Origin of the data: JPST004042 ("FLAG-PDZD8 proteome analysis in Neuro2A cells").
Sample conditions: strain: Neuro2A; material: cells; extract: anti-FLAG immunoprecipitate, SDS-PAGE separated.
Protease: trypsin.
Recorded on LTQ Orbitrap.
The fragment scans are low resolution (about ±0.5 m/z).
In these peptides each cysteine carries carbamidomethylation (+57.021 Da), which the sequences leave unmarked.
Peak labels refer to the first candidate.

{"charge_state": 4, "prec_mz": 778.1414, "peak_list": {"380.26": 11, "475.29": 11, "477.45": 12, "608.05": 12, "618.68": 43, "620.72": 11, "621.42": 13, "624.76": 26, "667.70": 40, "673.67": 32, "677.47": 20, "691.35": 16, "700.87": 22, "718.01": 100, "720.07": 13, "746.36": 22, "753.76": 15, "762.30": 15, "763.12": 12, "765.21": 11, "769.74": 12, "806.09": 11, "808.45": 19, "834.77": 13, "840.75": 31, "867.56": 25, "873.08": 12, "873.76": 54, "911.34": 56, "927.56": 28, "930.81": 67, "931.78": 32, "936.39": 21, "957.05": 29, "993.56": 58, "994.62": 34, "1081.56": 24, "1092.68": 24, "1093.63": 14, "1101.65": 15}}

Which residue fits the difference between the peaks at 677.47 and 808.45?
They sit 130.98 apart, and that matches methionine (M) (residue mass 131.04).

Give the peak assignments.
477.45: y4; 677.47: y6; 808.45: y7; 993.56: y9; 1092.68: y10; 753.76: y13++; 930.81: y16++; 380.26: b3; 867.56: b15++; 673.67: b17+++; 475.29: b4-H2O or b8++; 620.72: y16+++ or y11++; 936.39: y8 or b16++; 994.62: y9 M+1; 1093.63: y10 M+1

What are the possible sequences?
ELHLVEEVSTLPKEEHFVGQMSLSENK, 99%

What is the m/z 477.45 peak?
The peak at m/z 477.45 is the ion y4, which here means the last 4 residues (SENK), charge 1+.

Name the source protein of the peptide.
PDZ domain-containing protein 8 (Pdzd8, B9EJ80), residues 807 to 833.

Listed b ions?
b3, b15 and b17.